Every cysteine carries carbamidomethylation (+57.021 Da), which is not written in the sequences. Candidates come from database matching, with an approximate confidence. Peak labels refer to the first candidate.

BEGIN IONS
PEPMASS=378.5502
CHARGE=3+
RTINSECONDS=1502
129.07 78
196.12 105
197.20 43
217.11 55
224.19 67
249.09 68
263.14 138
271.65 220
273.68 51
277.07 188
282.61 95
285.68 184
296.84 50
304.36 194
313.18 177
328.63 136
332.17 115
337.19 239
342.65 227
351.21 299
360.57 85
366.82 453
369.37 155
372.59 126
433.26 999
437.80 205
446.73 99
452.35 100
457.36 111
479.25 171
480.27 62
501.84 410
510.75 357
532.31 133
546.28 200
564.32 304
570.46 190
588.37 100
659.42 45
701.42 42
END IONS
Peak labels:
129.07,y1-H2O
217.11,y4²⁺
224.19,b2-H2O
273.68,y5-H2O²⁺
282.61,y5²⁺
285.68,b5²⁺
332.17,y3
351.21,b6²⁺
372.59,prec-H2O³⁺
433.26,y4
446.73,y8²⁺
457.36,b4
501.84,y9-H2O²⁺
510.75,y9²⁺
546.28,y5-H2O
564.32,y5
570.46,b5
659.42,y6-H2O
701.42,b6
ID: IKSQLMTANK (99%)
Modified residues: none
Elemental formula: C48H88N14O15S
Precursor error: +1.2 ppm
Matched intensity: 54%
Cleavages seen: 6 of 9
Protein's organism: Staphylococcus aureus
Neutral mass: 1132.629 Da
Order not fixed by the main ion series: S3-Q4, A8-K10

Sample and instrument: The biological source of the sample is Staphylococcus aureus subsp. aureus str. Newman. The peptides result from digestion with trypsin. How were the ions fragmented? By CID. Low-resolution MS/MS; allow 0.5 m/z on fragment masses.